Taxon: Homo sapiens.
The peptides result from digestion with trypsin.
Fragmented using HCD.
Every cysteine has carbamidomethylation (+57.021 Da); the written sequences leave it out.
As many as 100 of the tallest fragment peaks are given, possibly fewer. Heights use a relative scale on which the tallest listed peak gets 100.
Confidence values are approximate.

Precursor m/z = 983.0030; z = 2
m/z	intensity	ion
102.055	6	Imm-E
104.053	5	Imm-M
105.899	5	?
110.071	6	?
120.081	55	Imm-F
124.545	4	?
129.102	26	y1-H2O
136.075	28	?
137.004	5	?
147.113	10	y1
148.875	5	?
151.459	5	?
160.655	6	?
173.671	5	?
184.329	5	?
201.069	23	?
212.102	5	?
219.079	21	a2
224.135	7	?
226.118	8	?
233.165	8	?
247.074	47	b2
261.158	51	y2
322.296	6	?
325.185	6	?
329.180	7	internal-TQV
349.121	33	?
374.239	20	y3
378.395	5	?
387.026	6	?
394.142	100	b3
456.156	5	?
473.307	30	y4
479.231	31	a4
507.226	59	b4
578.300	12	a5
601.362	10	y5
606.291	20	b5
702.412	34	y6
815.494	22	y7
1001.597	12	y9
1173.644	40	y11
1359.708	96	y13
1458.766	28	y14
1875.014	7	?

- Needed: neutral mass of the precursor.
  1963.991 Da, obtained as 2 × (m/z − 1.00728).

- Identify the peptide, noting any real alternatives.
  N[+0.9840]MFLVGEGDSVITQVLNK (prob. 0.99)

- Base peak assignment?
  The ion b3 accounts for m/z 394.142: the first 3 residues (NMF), charge 1+.